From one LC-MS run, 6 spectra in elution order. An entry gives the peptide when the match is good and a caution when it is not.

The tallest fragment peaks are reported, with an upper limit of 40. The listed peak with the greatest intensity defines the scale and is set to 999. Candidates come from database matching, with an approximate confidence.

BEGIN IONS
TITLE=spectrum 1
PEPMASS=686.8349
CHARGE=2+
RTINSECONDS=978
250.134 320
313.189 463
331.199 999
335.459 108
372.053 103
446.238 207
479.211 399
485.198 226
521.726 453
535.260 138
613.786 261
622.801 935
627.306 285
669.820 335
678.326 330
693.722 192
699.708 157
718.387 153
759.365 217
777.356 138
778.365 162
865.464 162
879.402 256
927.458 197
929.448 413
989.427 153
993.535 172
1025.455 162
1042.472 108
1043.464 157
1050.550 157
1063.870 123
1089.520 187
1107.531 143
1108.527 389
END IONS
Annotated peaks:
| m/z | ion |
|---|---|
| 313.189 | y3-H2O |
| 331.199 | y3 |
| 613.786 | b14++ |
| 622.801 | y13++ |
| 678.326 | prec-NH3++ |
| 718.387 | y7 |
| 927.458 | b11 |
| 1025.455 | b12-NH3 |
| 1042.472 | b12 |
| 1089.520 | y12-H2O |
| 1107.531 | y12 |
Candidates:
#1 GAHGGGAFSGKDPSK [90%]
Modifications: none | Matched intensity: 42% | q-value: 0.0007

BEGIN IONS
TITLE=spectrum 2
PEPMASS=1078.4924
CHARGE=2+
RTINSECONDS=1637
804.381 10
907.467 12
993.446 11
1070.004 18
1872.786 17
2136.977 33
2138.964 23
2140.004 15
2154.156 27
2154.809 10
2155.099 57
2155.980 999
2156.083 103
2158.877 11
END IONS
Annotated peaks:
| m/z | ion |
|---|---|
| 804.381 | y7 |
| 907.467 | b9 |
| 993.446 | y19++ |
| 1872.786 | y18 |
| 2155.980 | prec |
Candidates:
#1 AVIHSGDNLTGDGDGDDEQIK [60%]

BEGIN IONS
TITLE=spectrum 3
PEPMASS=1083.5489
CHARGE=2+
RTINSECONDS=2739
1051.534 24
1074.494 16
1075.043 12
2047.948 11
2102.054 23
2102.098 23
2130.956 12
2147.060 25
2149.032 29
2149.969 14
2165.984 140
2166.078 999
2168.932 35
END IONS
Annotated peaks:
| m/z | ion |
|---|---|
| 1075.043 | prec-NH3++ |
| 2166.078 | prec |
Candidates:
#1 IDDREYTPQEISAM[Oxidation]ILQK [60%]

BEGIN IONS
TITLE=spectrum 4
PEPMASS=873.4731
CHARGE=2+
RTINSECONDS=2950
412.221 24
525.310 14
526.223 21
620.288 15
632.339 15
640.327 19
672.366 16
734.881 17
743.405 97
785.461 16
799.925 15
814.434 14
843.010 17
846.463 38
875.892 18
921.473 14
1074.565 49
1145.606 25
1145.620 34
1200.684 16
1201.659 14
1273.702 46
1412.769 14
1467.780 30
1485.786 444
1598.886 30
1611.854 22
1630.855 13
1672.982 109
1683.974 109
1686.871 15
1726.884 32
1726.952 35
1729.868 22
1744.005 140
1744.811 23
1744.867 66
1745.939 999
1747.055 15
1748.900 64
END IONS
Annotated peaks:
| m/z | ion |
|---|---|
| 412.221 | PDKA internal |
| 620.288 | y6 |
| 640.327 | PDKAID internal |
| 672.366 | b6 |
| 734.881 | y14-NH3++ |
| 743.405 | y14++ |
| 785.461 | b7 |
| 799.925 | y15++ |
| 846.463 | y8 |
| 1074.565 | y10 |
| 1145.606 | y11 |
| 1273.702 | y12 |
| 1467.780 | y14-H2O |
| 1485.786 | y14 |
| 1598.886 | y15 |
| 1745.939 | prec |
Candidates:
#1 FLPDKAIDLIDEASAK [99%]
Modifications: none | Matched intensity: 69% | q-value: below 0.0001

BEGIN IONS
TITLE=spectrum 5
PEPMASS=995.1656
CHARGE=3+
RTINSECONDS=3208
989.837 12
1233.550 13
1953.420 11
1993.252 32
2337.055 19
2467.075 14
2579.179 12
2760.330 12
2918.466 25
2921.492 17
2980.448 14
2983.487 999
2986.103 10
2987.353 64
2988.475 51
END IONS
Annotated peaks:
| m/z | ion |
|---|---|
| 2983.487 | prec |
Candidates:
#1 KPLNM[Oxidation]ILDDGGDLTNMVFDKYPELTK [30%]
#2 KPLNMILDDGGDLTNM[Oxidation]VFDKYPELTK [30%]
These differ only in where the modification sits.

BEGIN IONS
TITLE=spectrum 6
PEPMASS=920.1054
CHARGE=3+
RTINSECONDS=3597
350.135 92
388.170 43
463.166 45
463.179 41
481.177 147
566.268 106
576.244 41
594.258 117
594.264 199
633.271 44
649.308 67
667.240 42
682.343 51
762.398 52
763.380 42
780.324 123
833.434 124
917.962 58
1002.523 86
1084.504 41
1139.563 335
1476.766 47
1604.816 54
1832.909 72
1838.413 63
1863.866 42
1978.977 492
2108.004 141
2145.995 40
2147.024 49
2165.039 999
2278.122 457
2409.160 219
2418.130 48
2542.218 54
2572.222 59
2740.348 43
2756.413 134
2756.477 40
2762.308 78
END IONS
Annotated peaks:
| m/z | ion |
|---|---|
| 350.135 | b3 |
| 463.166 | b4-H2O |
| 481.177 | b4 |
| 566.268 | a5 |
| 576.244 | b5-H2O |
| 594.258 | b5 |
| 633.271 | b6-H2O |
| 649.308 | y5 |
| 682.343 | y12++ |
| 762.398 | y6 |
| 780.324 | b7 |
| 833.434 | y7 |
| 1139.563 | y20++ |
| 1476.766 | y13 |
| 1978.977 | y17 |
| 2108.004 | y18 |
| 2147.024 | y19-H2O |
| 2165.039 | y19 |
| 2278.122 | y20 |
| 2409.160 | y21 |
| 2572.222 | y22 |
Candidates:
#1 EGYMIGEPEFEIMKDGVAIINC[Carbamidomethyl]SR [90%]
Modifications: carbamidomethylation on C22 | Matched intensity: 76% | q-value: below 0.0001

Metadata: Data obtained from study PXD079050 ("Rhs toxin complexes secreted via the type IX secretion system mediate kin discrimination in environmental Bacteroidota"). Sample species: Chryseobacterium nematophagum. The sample: material: culture supernatant (secreted proteins); time: overnight culture; extract: TCA precipitation. For digestion, trypsin was used. For these measurements the instrument was timsTOF HT.